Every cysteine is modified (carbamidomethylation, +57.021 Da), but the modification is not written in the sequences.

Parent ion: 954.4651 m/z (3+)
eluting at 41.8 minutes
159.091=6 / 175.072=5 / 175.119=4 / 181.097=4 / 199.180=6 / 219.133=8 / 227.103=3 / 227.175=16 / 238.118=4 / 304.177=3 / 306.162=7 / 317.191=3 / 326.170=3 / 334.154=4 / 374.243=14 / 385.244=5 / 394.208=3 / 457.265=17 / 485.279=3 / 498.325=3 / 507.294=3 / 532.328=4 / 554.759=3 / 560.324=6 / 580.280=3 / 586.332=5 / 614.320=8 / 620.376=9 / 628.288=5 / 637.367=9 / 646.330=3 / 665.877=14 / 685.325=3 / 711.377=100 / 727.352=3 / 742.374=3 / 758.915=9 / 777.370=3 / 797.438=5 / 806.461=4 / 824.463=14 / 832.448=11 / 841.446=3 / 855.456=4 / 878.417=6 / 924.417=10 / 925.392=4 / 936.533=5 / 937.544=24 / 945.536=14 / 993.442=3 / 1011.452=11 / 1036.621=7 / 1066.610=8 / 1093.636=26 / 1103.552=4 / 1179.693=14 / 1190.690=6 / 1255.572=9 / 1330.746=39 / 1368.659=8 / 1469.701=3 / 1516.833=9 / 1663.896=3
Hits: {"FRPSSAYDSPFLTTNAGGPVYNNVSSL": "strong"}
Modified residues: none; Molecular formula: C128H189N33O42; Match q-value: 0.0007; Measured neutral mass: 2860.373 Da; Termini: one end was not made by the enzyme; Stretches of unproven order: F1-R2, P3-A6, Y7-D8, T14-A16, G17-V24, S26-L27
Marked peaks:
219.13: y2+
306.16: y3+
304.18: b2+
646.33: b6+
924.42: b8+
1011.45: b9+
554.76: b10++
1255.57: b11+
628.29: b11++
1368.66: b12+
1469.70: b13+
878.42: b16++
993.44: b9-H2O+
777.37: b14-NH3++

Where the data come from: organism=Nicotiana benthamiana. Conditions of this sample: material: leaf; treatment: AZD-8055 (TOR inhibitor); dose: 10 µM. Enzyme used for proteolysis: trypsin. These are HCD spectra acquired on Q Exactive.